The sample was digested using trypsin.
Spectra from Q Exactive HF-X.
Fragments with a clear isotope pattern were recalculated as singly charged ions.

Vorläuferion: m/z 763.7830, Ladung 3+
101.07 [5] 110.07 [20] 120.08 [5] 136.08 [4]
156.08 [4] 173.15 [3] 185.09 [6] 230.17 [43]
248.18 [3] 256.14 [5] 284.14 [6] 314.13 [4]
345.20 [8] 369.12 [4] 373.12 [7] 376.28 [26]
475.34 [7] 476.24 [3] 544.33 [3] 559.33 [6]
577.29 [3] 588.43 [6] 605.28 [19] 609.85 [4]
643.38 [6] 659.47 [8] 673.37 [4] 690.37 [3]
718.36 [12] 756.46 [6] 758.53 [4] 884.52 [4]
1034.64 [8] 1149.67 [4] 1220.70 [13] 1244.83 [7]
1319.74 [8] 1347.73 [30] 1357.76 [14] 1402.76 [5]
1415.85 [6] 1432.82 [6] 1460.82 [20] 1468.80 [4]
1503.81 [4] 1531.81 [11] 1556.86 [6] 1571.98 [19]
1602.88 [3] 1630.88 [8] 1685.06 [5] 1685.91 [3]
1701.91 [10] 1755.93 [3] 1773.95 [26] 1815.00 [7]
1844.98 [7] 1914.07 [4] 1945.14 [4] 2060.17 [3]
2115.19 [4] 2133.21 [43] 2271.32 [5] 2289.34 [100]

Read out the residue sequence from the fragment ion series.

The 3+ precursor at m/z 763.7830 corresponds to a neutral mass of 2288.327 Da.

For the y series, read from the C-terminus and start from water plus a proton (19.018):
y1 376.28: +357.26 = K(+229.16)
y2 475.34: +99.06 = V
y3 588.43: +113.09 = L/I
y4 659.47: +71.04 = A
y5 758.53: +99.06 = V
y7 1244.83: +486.30 = possibly E + K(+229.16) (order not shown)
y(n) 1571.98: +327.15 = an unresolved gap
y(n) 1685.06: +113.08 = L/I
y(n) 1945.14: +260.08 = possibly E + M (order not shown)
Mass difference, last y ion to MH+: 344.19 = D with the terminal +229.16

Take a proton (1.007) as the start and read the b series from the N-terminus:
b1 345.20: +344.19 = D with the terminal +229.16
b2 476.24: +131.04 = M
b3 605.28: +129.04 = E
b4 718.36: +113.08 = L/I
b(n) 1402.76: +684.40 = an unresolved gap
b(n) 1531.81: +129.05 = E
b(n) 1630.88: +99.07 = V
b(n) 1701.91: +71.03 = A
b(n) 1815.00: +113.09 = L/I
b(n) 1914.07: +99.07 = V
Delta mass, final b ion to full peptide (MH+ minus water): 357.25 = K(+229.16)

Across the two ladders, b 1402.76 to the complement of y 1244.83: 357.25 = K(+229.16)

Partial sequence: (tmt)-DMEL<327.15>K(tmt)EVALVK(tmt). Leu and Ile weigh the same, so both are written L.

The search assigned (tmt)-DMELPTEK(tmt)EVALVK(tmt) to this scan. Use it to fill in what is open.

The gap of 327.15 is PTE, calculated 327.143.
Calculated mass 2288.327 Da; observed 2288.327 Da.

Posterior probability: 0.99
What each peak is:
230.17  intact tag
345.20  b1
376.28  y1
475.34  y2
476.24  b2
577.29  a3
588.43  y3
605.28  b3
659.47  y4
690.37  a4
718.36  b4
758.53  y5
1244.83  y7
1402.76  b8
1503.81  a9
1531.81  b9
1571.98  y10
1602.88  a10
1630.88  b10
1685.06  y11
1701.91  b11
1815.00  b12
1914.07  b13
1945.14  y13
2289.34  parent